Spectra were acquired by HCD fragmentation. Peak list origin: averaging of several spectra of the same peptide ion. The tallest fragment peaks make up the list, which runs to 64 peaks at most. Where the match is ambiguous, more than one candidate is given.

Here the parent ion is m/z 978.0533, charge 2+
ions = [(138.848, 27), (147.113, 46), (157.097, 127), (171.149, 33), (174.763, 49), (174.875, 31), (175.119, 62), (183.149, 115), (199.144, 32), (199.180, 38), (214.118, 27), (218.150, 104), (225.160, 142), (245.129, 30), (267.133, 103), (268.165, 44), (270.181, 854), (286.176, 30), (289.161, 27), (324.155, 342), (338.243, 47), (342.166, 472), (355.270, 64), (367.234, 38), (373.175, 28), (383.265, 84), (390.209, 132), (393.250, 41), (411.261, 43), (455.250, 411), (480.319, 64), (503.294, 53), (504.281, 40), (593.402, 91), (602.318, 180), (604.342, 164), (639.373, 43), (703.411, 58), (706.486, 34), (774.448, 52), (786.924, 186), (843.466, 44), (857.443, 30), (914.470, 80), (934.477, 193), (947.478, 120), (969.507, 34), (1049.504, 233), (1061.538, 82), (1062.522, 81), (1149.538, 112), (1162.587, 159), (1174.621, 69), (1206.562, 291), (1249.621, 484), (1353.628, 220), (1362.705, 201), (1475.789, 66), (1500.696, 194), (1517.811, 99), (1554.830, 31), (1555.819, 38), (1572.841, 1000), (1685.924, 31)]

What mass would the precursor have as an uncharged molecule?
By the relation M = (m/z − 1.00728) × 2, M is 1954.092 Da.

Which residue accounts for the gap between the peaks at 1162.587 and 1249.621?
The gap is 87.034, which matches serine (S), residue mass 87.032.

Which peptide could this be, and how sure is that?
GVLLPLLSLDC[Carbamidomethyl]AVTITNR
Reliability: 0.99
Next best: none close

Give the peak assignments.
ion	m/z
y14	1572.84
b3	270.18
y11	1249.62
y9	1049.50
y12	1362.71
y8	934.48
y14(2+)	786.92
y5	604.34
y10	1162.59
y3	390.21
b2	157.10
b6	593.40
b4	383.27
y13	1475.79
a4	355.27
b5	480.32
y1	175.12
y6	703.41
y4	503.29
y7	774.45
y15(2+)	843.47
int(PLLSLD)	639.37
int(PLLS)	411.26
y14-NH3	1555.82
b7	706.49
y14-H2O	1554.83
y15	1685.92
y2	289.16

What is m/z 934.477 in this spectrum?
That's y8 at m/z 934.477, in other words the last 8 residues (CAVTITNR), charge 1+.

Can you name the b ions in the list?
b2, b3, b4, b5, b6 and b7.